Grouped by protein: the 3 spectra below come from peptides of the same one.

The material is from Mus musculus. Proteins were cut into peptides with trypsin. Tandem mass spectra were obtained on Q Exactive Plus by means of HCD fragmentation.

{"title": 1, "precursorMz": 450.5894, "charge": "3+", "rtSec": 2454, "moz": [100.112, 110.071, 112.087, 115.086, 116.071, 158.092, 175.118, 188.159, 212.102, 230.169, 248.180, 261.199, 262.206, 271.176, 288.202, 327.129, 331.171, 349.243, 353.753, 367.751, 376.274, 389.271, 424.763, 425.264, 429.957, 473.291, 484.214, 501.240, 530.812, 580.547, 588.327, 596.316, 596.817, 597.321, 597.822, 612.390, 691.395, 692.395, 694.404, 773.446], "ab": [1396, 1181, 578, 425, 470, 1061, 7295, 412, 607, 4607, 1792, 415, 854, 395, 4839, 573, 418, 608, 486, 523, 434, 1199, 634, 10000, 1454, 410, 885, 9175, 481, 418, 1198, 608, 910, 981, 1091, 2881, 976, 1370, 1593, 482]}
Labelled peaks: {"112.087": "immonium R-NH3", "158.092": "y1-NH3", "175.118": "y1", "212.102": "int. PN", "230.169": "cleaved tag", "327.129": "int. DPN", "349.243": "a1", "367.751": "b2++", "425.264": "b3++", "473.291": "int. K[TMT6plex]D", "484.214": "y4-NH3", "501.240": "y4", "530.812": "b5++", "588.327": "b6++"}
ID: [TMT6plex]-FK[TMT6plex]DPNDR (prob. 0.90)

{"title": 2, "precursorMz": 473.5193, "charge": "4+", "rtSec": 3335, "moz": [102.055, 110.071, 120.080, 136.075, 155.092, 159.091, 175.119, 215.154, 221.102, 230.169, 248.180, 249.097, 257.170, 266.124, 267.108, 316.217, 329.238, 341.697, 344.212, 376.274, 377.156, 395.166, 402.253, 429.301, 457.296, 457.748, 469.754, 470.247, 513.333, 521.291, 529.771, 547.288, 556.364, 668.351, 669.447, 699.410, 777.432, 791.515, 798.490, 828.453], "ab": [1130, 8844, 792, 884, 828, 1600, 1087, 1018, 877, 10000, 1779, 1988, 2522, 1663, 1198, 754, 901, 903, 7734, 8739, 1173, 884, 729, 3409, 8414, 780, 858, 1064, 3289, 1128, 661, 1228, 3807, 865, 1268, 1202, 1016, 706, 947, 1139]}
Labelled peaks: {"102.055": "immonium E", "110.071": "immonium H", "159.091": "immonium W", "230.169": "cleaved tag", "249.097": "int. EH-H2O", "257.170": "y2++", "266.124": "int. HQ", "267.108": "int. EH", "316.217": "a1", "341.697": "y3-NH3++", "344.212": "b1", "376.274": "y1", "377.156": "int. EHQ-H2O", "395.166": "int. EHQ", "429.301": "a2", "457.296": "b2", "469.754": "y5-H2O++", "470.247": "y5-NH3++", "513.333": "y2", "547.288": "y6++", "556.364": "b3", "668.351": "y8++", "669.447": "b4", "699.410": "y3", "798.490": "b5", "828.453": "y4"}
ID: [TMT6plex]-NIVLEHQEWHK[TMT6plex] (prob. 0.99)

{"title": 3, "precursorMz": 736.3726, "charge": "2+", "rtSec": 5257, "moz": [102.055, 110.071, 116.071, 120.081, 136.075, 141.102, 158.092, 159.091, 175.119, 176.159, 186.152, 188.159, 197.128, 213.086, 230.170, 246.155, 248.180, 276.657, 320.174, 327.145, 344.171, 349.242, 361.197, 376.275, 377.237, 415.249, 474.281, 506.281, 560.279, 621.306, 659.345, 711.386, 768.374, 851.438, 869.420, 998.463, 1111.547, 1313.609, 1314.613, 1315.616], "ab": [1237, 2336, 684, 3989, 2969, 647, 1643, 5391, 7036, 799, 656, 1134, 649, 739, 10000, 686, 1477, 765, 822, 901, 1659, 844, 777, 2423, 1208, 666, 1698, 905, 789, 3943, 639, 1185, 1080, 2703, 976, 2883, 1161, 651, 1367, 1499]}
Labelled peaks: {"102.055": "immonium E", "120.081": "immonium F", "158.092": "y1-NH3", "159.091": "immonium W", "175.119": "y1", "230.170": "cleaved tag", "344.171": "y2-NH3", "349.242": "a1", "361.197": "y2", "377.237": "b1", "474.281": "y3", "506.281": "b2", "621.306": "b3", "768.374": "b4", "851.438": "y6", "869.420": "b5", "998.463": "b6", "1111.547": "b7"}
ID: [TMT6plex]-FEDFTELWR (prob. 0.99)

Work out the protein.
snRNA-activating protein complex subunit 1 (Snapc1, Q8K0S9).

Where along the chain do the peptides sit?
FEDFTELWR (45-53), FKDPNDR (180-186), NIVLEHQEWHK (237-247).

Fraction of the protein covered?
27 of 389 residues, which is 7%.